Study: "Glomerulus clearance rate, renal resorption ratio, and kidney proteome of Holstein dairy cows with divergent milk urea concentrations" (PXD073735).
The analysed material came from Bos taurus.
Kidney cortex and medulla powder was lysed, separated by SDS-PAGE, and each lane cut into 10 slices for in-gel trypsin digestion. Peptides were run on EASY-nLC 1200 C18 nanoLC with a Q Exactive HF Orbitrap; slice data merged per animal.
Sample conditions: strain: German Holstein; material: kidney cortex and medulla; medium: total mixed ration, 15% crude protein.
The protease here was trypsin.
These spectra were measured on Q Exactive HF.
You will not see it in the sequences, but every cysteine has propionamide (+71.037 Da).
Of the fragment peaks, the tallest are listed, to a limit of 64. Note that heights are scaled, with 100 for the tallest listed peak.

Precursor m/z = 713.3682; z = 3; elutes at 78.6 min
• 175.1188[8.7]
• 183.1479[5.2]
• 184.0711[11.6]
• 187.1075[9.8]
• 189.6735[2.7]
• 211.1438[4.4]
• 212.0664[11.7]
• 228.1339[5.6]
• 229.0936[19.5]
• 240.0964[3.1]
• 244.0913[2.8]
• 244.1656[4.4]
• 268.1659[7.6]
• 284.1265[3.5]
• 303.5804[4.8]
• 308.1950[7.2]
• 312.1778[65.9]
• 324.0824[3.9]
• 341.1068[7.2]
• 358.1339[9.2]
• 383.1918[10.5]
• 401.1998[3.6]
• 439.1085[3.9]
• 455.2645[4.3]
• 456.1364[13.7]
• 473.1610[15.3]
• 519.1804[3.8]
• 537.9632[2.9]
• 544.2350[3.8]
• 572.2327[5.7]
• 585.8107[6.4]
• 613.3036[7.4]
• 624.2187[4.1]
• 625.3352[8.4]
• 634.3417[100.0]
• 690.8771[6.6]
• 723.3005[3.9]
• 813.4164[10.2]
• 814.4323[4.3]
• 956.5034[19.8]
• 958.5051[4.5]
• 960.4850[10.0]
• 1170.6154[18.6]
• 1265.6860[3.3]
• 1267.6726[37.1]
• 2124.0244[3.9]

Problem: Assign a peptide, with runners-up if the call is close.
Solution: NNEDVSVIPPLFTVSVDHR
Reliability: very high, 99%

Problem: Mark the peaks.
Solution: y1+ 175.1188; int(IP-CO) 183.1479; int(VS) 187.1075; int(IP) 211.1438; b2-NH3+ 212.0664; b2+ 229.0936; int(NE) 244.0913; int(IPP) 308.1950; y2+ 312.1778; b3-NH3+ 341.1068; b3+ 358.1339; int(DVSV) 401.1998; int(PPLF) 455.2645; b4-NH3+ 456.1364; b4+ 473.1610; a5+ 544.2350; b5+ 572.2327; y10++ 585.8107; y5+ 613.3036; y11-H2O++ 625.3352; y11++ 634.3417; y12++ 690.8771; y7+ 813.4164; y8+ 960.4850; y10+ 1170.6154; y11+ 1267.6726

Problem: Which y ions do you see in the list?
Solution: y1, y2, y5, y7, y8, y10, y11 and y12.

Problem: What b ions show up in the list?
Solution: b2, b3, b4 and b5.

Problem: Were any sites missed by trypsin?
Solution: No missed sites.